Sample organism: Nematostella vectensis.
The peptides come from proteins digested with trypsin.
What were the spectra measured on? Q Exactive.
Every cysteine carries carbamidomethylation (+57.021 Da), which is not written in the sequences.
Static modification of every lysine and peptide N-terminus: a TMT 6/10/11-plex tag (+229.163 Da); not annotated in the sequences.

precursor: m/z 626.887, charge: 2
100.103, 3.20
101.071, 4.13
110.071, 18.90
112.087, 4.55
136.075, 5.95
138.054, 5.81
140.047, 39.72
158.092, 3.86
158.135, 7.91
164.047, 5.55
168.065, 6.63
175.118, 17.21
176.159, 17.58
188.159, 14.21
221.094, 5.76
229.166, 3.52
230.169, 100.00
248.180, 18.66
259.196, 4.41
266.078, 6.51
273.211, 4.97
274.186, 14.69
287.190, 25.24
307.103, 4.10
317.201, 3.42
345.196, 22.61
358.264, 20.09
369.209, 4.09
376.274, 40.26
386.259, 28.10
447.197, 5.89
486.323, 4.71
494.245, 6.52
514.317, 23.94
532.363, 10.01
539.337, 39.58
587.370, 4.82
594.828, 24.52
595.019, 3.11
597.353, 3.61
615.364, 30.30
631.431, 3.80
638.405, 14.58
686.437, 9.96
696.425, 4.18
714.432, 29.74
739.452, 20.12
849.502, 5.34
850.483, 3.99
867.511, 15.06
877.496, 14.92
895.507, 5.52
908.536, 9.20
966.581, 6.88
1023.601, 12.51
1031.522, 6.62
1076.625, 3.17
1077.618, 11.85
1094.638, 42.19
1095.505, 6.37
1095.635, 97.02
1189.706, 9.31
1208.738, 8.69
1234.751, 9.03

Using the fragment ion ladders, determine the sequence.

Converting the precursor at m/z 626.887 (2+) to neutral mass gives 1251.759 Da.

The y-ion series, read from the C-terminus, with a start of 19.018 (water plus a proton):
y1 376.274: +357.256 = K(+229.16)
y2 539.337: +163.063 = Y
y3 638.405: +99.068 = V
y4 739.452: +101.047 = T
y5 867.511: +128.059 = Q
y6 966.581: +99.070 = V
MH+ - last y ion: 286.19 = G with the terminal +229.16

b series from the N-terminal end, starting value H+ (1.007):
b1 287.190: +286.183 = G with the terminal +229.16
b2 386.259: +99.069 = V
b3 514.317: +128.058 = Q
b4 615.364: +101.047 = T
b5 714.432: +99.068 = V
b6 877.496: +163.064 = Y
The whole peptide (MH+ - H2O) lies 357.26 above the last b ion, matching K(+229.16)

GVQTVYK, calculated mass 1251.759 Da, is the peptide that was matched.

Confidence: 0.99
Labelled peaks: {"cleaved tag": 230.169, "y_1": 376.274, "y_2": 539.337, "b_4": 615.364, "b_5": 714.432, "b_2": 386.259, "b_1": 287.190, "b_3": 514.317, "y_4": 739.452, "a_2": 358.264, "y_5": 867.511, "b_6": 877.496, "y_3": 638.405, "a_5": 686.437, "y_6": 966.581, "imm. Y": 136.075, "y_5-H2O": 849.502, "a_4": 587.370, "a_3": 486.323, "a_1": 259.196, "b_5-H2O": 696.425, "imm. Q": 101.071, "y_5-NH3": 850.483, "b_4-H2O": 597.353}